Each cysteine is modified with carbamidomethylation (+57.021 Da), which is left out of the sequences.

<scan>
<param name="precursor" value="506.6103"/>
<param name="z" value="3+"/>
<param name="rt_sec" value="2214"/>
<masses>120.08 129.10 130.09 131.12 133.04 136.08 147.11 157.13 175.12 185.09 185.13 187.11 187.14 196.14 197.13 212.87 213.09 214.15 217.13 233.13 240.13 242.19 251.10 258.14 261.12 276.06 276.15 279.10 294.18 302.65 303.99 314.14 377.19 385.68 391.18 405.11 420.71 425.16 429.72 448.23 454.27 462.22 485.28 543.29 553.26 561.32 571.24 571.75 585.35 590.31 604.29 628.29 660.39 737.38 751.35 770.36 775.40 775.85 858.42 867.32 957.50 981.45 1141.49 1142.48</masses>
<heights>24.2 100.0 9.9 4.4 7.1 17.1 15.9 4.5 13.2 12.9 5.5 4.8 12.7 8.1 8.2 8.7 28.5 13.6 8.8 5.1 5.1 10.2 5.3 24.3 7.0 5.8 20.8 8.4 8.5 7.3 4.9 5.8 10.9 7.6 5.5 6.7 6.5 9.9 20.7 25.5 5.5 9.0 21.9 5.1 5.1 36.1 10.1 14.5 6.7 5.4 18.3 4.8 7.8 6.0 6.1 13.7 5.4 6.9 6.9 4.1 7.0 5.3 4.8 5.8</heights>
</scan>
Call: KREELSN[Deamidated]VLAAMR
Estimated confidence: 95%
Backbone bonds with an ion: 6 of 12 | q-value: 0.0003 | Source protein: Large ribosomal subunit protein eL36 (RPL36, Q9Y3U8) | Taxon: Homo sapiens | Precursor neutral mass: 1516.809 Da | Residues the ladder does not order: K1-E4, L5-N7, A11-M12
Annotated peaks: 175.12 y1; 377.19 y3; 420.71 b7-H2O 2+; 429.72 b7 2+; 448.23 y4; 543.29 b4; 561.32 y5; 660.39 y6; 858.42 b7; 957.50 b8

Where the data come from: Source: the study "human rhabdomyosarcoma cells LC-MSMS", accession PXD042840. Origin (species): Homo sapiens. Experimental condition: run type: blank. Digestion enzyme: trypsin. Fragmentation by HCD; spectra measured on Q Exactive HF.